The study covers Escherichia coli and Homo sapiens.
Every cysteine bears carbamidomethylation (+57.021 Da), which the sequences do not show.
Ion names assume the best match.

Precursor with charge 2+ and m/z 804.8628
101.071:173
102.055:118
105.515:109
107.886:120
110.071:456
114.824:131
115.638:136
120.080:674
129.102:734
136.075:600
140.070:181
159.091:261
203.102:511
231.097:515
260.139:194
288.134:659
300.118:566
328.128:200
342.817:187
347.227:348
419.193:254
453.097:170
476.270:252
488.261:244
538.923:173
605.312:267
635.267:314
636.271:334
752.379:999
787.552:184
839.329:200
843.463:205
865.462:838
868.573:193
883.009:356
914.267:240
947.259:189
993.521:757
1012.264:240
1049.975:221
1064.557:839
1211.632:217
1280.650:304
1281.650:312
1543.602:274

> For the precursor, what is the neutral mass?
1607.711 Da, calculated as (m/z − 1.00728) × 2.

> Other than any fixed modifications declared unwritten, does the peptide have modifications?
Yes, specifically phosphorylation on S3.

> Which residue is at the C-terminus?
Lysine, i.e. K.

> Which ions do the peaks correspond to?
347.227 y3; 476.270 y4; 605.312 y5; 752.379 y6; 865.462 y7; 993.521 y8; 1064.557 y9; 1211.632 y10; 231.097 b2; 129.102 y1-H2O; 488.261 y8-H2O^2+; 1280.650 y11-H3PO4; 300.118 b3-H3PO4; 839.329 b7-H2O; 203.102 a2; 101.071 Q immonium; 102.055 E immonium; 120.080 F immonium; 1281.650 y11-H3PO4 M+1

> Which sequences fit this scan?
TES[+79.9663]FAQLFEESLK 99%

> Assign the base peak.
m/z 752.379 is y6: the last 6 residues (FEESLK), charge 1+.

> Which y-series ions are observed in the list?
y3, y4, y5, y6, y7, y8, y9 and y10.

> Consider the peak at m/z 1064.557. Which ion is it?
Ion: y9. m/z: 1064.557. Corresponds to the last 9 residues (AQLFEESLK), charge 1+.

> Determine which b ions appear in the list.
b2.